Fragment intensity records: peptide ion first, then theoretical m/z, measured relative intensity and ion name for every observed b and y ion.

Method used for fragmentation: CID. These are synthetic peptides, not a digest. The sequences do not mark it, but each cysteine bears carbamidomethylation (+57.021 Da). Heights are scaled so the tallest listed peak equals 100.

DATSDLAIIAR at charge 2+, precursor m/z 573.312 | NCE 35
175.119 6 y1+
187.071 7 b2+
246.156 40 y2+
272.184 1 y5++
288.119 18 b3+
359.240 100 y3+
375.151 4 b4+
386.240 1 y7++
472.324 89 y4+
480.280 54 y9++
490.178 16 b5+
515.798 4 y10++
543.361 70 y5+
603.262 33 b6+
656.445 51 y6+
674.299 50 b7+
771.472 33 y7+
787.383 74 b8+
858.504 58 y8+
900.467 53 b9+
959.552 31 y9+
971.504 18 b10+
1030.589 1 y10+

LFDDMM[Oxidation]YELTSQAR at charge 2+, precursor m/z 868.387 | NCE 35
246.156 4 y2+
261.160 3 b2+
374.215 12 y3+
376.187 6 b3+
461.247 65 y4+
491.214 9 b4+
557.763 2 y9++
562.294 100 y5+
622.254 8 b5+
623.284 5 y10++
675.378 77 y6+
680.797 1 y11++
738.311 6 y12++
769.290 24 b6+
804.421 86 y7+
811.845 15 y13++
932.353 20 b7+
967.484 85 y8+
1061.396 31 b8+
1114.520 26 y9+
1174.479 31 b9+
1245.560 22 y10+
1275.527 19 b10+
1360.587 17 y11+
1362.559 4 b11+
1475.614 32 y12+
1490.618 6 b12+
1561.655 7 b13+
1622.682 1 y13+

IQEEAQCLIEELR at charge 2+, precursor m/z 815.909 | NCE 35
242.150 8 b2+
288.203 12 y2+
371.193 13 b3+
417.246 28 y3+
500.235 8 b4+
546.288 100 y4+
566.295 1 y9++
571.272 15 b5+
630.816 1 y10++
659.372 47 y5+
695.338 16 y11++
699.331 23 b6+
759.367 18 y12++
772.456 32 y6+
859.361 10 b7+
932.487 92 y7+
972.445 24 b8+
1060.546 61 y8+
1085.530 49 b9+
1131.583 55 y9+
1214.572 19 b10+
1260.625 36 y10+
1343.615 17 b11+
1389.668 81 y11+
1456.699 14 b12+
1517.726 1 y12+

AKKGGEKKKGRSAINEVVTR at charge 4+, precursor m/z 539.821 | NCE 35
164.621 1 b3++
175.119 1 y1+
188.121 1 y3++
193.132 1 b4++
200.139 3 b2+
237.655 1 y4++
276.167 1 y2+
276.508 1 b8+++
302.177 1 y5++
328.234 1 b3+
350.211 1 b7++
359.198 1 y6++
375.235 5 y3+
382.219 1 y10+++
385.256 1 b4+
390.247 1 b11+++
401.226 1 y11+++
414.259 2 b8++
442.277 1 b5+
442.937 1 b13+++
443.925 1 y12+++
451.259 1 y8++
474.303 3 y4+
478.306 1 b9++
480.632 2 b14+++
486.623 6 y13+++
506.817 1 b10++
518.646 2 b15+++
529.321 15 y14+++
561.660 6 b16+++
571.320 4 b6+
572.336 1 y15+++
584.867 1 b11++
591.343 1 y16+++
594.683 5 b17+++
601.336 3 y11++
603.346 1 y5+
610.350 35 y17+++
627.706 1 b18+++
628.383 2 b12++
653.048 100 y18+++
661.388 1 b19+++
663.902 1 b13++
665.383 10 y12++
695.747 2 y19+++
699.415 3 b7+
717.389 1 y6+
720.444 2 b14++
729.431 4 y13++
777.465 1 b15++
793.478 1 y14++
827.510 1 b8+
830.473 1 y7+
841.987 3 b16++
858.000 1 y15++
886.510 1 y16++
891.521 1 b17++
901.510 1 y8+
915.021 2 y17++
941.055 1 b18++
955.605 1 b9+
979.069 1 y18++
988.542 1 y9+
1144.643 1 y10+
1201.665 1 y11+

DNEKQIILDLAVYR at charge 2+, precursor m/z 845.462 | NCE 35
338.182 11 y2+
359.120 11 b3+
421.224 1 b7++
425.245 1 y7++
437.251 12 y3+
487.215 8 b4+
508.288 15 y4+
535.280 1 b9++
538.329 1 y9++
591.822 1 b10++
602.358 2 y10++
615.273 26 b5+
621.372 83 y5+
627.340 1 b11++
666.406 16 y11++
728.357 30 b6+
730.927 6 y12++
736.399 40 y6+
758.406 1 b13++
787.949 51 y13++
849.483 11 y7+
954.525 13 b8+
962.567 100 y8+
1069.552 24 b9+
1075.651 82 y9+
1182.636 5 b10+
1203.710 76 y10+
1253.674 5 b11+
1331.805 4 y11+
1352.742 5 b12+
1460.847 1 y12+
1515.805 2 b13+